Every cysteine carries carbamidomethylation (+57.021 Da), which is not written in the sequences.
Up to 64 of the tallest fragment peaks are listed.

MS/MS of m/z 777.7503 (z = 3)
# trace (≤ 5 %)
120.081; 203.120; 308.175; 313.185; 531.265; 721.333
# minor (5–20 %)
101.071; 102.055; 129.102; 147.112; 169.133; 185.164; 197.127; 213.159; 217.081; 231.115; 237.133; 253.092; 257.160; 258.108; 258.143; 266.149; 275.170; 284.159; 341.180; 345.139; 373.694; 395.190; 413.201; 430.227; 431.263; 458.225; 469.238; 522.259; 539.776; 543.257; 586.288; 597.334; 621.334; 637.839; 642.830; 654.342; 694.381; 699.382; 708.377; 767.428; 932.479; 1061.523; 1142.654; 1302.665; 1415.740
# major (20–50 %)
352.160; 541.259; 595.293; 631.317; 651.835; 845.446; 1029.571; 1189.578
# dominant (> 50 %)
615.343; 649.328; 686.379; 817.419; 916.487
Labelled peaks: 615.343 [y6] | 916.487 [y9] | 649.328 [b6] | 817.419 [y8] | 686.379 [y7] | 1029.571 [y10] | 651.835 [b12++] | 541.259 [PVSEQ internal] | 595.293 [b11++] | 1189.578 [b11] | 352.160 [b3] | 631.317 [b6-H2O] | 845.446 [b8] | 1302.665 [b12] | 237.133 [b2] | 345.139 [SEQ internal] | 654.342 [PVSEQL internal] | 275.170 [y2] | 642.830 [b12-H2O++] | 197.127 [PV internal] | 217.081 [SE internal] | 169.133 [PV-CO internal] | 522.259 [b10-H2O++] | 101.071 [imm(Q)] | 586.288 [b11-H2O++] | 413.201 [DPSI internal] | 1061.523 [b10] | 1142.654 [y11] | 373.694 [b7++] | 469.238 [PSGVQ internal] | 258.143 [y2-NH3] | 147.112 [y1] | 708.377 [b13++] | 129.102 [y1-H2O] | 257.160 [y2-H2O] | 185.164 [IV-CO internal] | 341.180 [PSGV internal] | 431.263 [y4] | 932.479 [b9] | 284.159 [PVS internal] | 621.334 [a6] | 1415.740 [b13] | 266.149 [PVS-H2O internal] | 102.055 [imm(E)] | 597.334 [y6-H2O] | 258.108 [EQ internal] | 253.092 [HD internal] | 231.115 [VM internal] | 213.159 [IV internal] | 458.225 [SEQL internal] | 308.175 [y6++] | 531.265 [b10++] | 203.120 [VM-CO internal]
Top hit: VHDPSIPVSEQLIVMAPSGVQK - confident, 99%
PTMs: none
Formula: C103H171N27O32S
Monoisotopic mass: 2330.2304 Da
Error: -0.6 ppm
Share of listed intensity explained: 93%
Bond coverage: 16 of 21
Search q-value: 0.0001
Measured neutral mass: 2330.229 Da

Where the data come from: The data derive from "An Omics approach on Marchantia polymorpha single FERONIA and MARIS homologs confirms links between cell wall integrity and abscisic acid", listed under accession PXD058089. This one is from Marchantia polymorpha. The sample: run type: fraction series; material: thallus with rhizoids; pooled conditions: Tak-1, Tak-2, Mpfer-1, Mpmri-1; extract: strong cation exchange fractionation; fraction: SCX fraction 7. The proteins were cleaved with trypsin. Run on Q Exactive Plus, fragmented with HCD.